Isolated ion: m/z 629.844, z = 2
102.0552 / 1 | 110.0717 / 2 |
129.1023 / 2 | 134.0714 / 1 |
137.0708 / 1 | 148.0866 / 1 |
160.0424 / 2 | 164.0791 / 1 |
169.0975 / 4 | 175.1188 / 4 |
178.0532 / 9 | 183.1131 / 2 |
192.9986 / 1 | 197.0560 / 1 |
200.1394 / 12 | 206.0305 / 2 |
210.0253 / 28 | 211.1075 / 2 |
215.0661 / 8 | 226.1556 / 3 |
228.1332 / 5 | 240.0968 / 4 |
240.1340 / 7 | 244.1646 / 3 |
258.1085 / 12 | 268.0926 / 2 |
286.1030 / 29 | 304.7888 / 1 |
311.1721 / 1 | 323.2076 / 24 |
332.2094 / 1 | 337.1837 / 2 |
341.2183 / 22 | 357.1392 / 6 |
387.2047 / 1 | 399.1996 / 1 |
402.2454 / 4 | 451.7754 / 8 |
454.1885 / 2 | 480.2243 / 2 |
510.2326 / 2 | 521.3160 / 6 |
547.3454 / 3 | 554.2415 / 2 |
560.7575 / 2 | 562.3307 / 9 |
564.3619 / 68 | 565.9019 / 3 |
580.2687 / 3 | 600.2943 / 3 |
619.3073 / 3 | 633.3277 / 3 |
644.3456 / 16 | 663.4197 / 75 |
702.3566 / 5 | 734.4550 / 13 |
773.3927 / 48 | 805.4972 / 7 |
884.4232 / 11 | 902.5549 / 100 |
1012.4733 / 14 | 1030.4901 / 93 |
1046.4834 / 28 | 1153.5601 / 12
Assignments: y2 +PK at 244.1646, y3 +P at 341.2183, y6 +PPK at 663.4197, y6^2+ at 332.2094, y7 +A at 734.4550, y8 +A at 805.4972, y9 +P at 902.5549, y9^2+ at 451.7754, b2 +(+42.01)-DG at 215.0661, b3 +A at 286.1030, b4 +A at 357.1392, b5 +P at 454.1885, y1-H2O at 129.1023, y2-H2O at 226.1556, y3-H2O at 323.2076, b2-H2O at 197.0560, b3-H2O at 268.0926, a3 at 258.1085, internal AAP at 240.1340, internal AAPA at 311.1721, internal PAAP at 337.1837, internal PAAPPK at 562.3307
Suggested sequence: (+42.01)-DGAAPAAPPKPPK
Chance of being right: 0.50
Runners-up: none
Measured neutral mass: 1257.673 Da

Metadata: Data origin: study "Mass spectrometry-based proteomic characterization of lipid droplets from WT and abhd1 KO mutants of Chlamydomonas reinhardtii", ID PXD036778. The biological source of the sample is Chlamydomonas reinhardtii. Lipid droplets were isolated from nitrogen-starved Chlamydomonas reinhardtii wild type and two abhd1 insertional knockout mutants. Label-free proteomics compares the LD protein composition between the mutants and wild type, with three replicates each. Recorded for this sample: material: isolated lipid droplets; treatment: nitrogen starvation; genotype: abhd1-1 knockout. Proteins were cut into peptides with trypsin. Instrument for these spectra: Q Exactive HF.